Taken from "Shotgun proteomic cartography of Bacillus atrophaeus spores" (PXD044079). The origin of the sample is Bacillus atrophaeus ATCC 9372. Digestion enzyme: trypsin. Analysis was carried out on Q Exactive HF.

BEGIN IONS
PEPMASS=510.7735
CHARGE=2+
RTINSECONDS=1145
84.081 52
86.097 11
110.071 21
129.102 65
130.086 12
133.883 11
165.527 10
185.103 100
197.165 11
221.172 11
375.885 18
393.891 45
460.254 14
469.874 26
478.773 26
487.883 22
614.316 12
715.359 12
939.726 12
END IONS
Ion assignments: 614.316 b5 | 129.102 y1-H2O | 130.086 y1-NH3 | 715.359 y6-CH4SO | 478.773 precursor-CH4SO 2+ | 84.081 imm(K-NH3) | 86.097 imm(L/I)
Putative peptide: KIEQDIM[+15.9949]K (possible)